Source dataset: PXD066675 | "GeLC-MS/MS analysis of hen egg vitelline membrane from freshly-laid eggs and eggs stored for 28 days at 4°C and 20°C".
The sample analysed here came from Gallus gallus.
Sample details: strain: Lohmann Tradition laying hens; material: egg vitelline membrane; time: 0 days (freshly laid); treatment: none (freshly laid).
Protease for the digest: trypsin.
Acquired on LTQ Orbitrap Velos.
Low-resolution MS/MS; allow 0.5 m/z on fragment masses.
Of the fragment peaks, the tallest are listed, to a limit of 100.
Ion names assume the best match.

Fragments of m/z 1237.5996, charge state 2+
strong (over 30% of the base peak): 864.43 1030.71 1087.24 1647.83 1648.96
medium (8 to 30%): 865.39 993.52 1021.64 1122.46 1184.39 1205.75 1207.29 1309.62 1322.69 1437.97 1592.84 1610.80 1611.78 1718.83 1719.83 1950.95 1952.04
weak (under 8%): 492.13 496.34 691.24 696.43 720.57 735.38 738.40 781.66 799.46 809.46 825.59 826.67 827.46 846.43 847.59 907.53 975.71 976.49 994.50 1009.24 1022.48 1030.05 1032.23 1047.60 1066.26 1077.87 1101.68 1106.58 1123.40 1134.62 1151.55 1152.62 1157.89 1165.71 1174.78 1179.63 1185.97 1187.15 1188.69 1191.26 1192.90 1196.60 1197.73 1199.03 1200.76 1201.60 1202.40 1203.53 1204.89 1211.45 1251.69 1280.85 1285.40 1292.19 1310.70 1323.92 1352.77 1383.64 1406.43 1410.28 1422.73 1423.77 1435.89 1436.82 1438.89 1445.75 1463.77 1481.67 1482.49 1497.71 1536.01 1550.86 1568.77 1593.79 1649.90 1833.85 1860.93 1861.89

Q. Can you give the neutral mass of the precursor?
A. 2473.185 Da, where the mass equals 2 times (m/z − 1.00728).

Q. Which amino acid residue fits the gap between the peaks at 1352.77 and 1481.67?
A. Between the peaks lies a gap of 128.90, matching glutamate (E), for which the residue mass is 129.04.

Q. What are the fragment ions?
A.
492.13 → y4
738.40 → b7-H2O
799.46 → a8
809.46 → b8-H2O
827.46 → b8
846.43 → y7-H2O
864.43 → y7
865.39 → y7 13C
976.49 → y8-NH3
993.52 → y8
994.50 → y8 13C
1021.64 → y18-H2O²⁺
1030.71 → y18²⁺
1087.24 → y19²⁺
1122.46 → y9
1123.40 → y9 13C
1134.62 → b11-H2O
1152.62 → b11
1251.69 → b12
1322.69 → y11
1352.77 → b13
1463.77 → b14-H2O
1481.67 → b14
1550.86 → y13
1592.84 → b15-H2O
1593.79 → b15-H2O 13C
1610.80 → b15
1611.78 → b15 13C
1647.83 → y14
1648.96 → y14 13C
1718.83 → y15
1719.83 → y15 13C
1833.85 → y16

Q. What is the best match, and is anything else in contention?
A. TSILPEDAPLDVTEEPFQTSER (very high)

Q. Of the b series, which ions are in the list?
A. b8, b11, b12, b13, b14 and b15.

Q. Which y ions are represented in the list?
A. y4, y7, y8, y9, y11, y13, y14, y15, y16, y18 and y19.

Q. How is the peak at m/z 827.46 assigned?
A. m/z 827.46 is labelled b8, which refers to the first 8 residues (TSILPEDA), charge 1+.

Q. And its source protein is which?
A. Vitellogenin-2 (VTG2, P02845), residues 929 to 950; the same sequence is also encoded elsewhere (other genes: 1).